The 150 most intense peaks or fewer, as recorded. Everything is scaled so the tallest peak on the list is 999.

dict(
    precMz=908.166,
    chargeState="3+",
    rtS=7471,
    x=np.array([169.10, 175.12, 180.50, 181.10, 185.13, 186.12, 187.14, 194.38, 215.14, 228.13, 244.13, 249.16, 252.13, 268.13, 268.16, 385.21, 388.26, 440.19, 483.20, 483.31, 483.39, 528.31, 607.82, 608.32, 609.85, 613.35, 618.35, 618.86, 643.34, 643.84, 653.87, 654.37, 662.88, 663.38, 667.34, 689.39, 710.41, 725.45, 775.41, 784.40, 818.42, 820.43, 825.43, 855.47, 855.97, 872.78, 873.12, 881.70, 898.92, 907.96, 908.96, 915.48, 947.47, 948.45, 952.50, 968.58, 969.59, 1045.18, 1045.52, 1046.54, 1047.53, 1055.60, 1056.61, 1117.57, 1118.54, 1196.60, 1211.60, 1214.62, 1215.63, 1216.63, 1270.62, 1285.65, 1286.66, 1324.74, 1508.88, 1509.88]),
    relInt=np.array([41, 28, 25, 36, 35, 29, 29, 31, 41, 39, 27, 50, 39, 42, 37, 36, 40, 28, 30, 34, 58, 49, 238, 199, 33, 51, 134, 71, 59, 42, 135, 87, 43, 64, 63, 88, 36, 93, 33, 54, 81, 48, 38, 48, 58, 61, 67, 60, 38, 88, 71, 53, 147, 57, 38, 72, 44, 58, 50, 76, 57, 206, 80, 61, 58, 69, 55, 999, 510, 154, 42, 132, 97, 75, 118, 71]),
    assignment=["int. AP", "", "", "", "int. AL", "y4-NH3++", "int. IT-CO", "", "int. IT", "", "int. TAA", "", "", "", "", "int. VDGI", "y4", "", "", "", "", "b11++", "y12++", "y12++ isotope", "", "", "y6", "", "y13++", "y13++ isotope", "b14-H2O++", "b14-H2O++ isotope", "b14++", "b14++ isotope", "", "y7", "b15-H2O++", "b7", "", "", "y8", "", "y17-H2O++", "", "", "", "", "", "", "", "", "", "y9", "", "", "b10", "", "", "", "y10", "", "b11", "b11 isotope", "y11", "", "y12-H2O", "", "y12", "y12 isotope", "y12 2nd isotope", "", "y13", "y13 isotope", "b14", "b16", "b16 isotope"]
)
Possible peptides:
1. KVDGIVITAASPTALAPAVEEATEAGIK, probability 90%
Mods: none
Theoretical neutral mass: 2721.4800 Da
Share of listed intensity explained: 71%
Bonds covered: 13 of 27
Protein: ABC transporter substrate-binding protein (WMQ36_20685, A0ABV1DAI5)
Species: Enterocloster hominis
Measured neutral mass: 2721.476 Da

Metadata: Recorded for this sample: material: cell lysate; treatment: vehicle (DMSO); time: 4 h. Enzyme used for proteolysis: trypsin. Instrument of acquisition: Orbitrap Fusion.